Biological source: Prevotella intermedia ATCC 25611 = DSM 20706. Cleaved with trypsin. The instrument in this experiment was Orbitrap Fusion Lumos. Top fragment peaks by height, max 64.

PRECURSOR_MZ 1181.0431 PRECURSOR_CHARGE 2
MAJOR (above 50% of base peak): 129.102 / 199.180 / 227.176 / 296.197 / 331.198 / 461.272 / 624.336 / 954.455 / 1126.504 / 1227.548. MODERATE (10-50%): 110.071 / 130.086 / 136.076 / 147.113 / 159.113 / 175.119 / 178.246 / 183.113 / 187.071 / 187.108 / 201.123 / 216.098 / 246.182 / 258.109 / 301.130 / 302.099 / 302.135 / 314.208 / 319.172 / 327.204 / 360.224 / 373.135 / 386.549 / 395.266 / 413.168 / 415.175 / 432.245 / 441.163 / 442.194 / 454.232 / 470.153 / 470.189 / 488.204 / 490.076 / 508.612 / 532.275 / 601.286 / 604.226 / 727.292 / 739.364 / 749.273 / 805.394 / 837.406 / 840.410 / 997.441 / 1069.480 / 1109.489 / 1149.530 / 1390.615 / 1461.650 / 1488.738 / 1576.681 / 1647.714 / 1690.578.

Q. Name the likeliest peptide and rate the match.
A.
1) LISVDGEADAYTGN[Deamidated]NTDYTNVK | 0.95

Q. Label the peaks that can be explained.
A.
- y1-18, 129.102
- y1-17, 130.086
- imm. Y, 136.076
- y1, 147.113
- int(SV-28), 159.113
- int(IS-18), 183.113
- int(GE), 187.071
- int(SV), 187.108
- a2, 199.180
- int(IS), 201.123
- int(NT), 216.098
- b2, 227.176
- y2, 246.182
- int(GEA), 258.109
- b3-18, 296.197
- int(DGE), 302.099
- int(SVD), 302.135
- b3, 314.208
- y3, 360.224
- int(DGEA), 373.135
- b4-18, 395.266
- y4, 461.272
- y5, 624.336
- y6, 739.364
- y7, 840.410
- y8, 954.455
- y9, 1069.480
- y10, 1126.504
- y11, 1227.548
- y12, 1390.615
- y13, 1461.650
- y14, 1576.681
- y15, 1647.714

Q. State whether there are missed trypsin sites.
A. The peptide contains none.

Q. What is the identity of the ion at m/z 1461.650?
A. Peak at m/z 1461.650, assigned y13: the last 13 residues (AYTGNNTDYTNVK), charge 1+.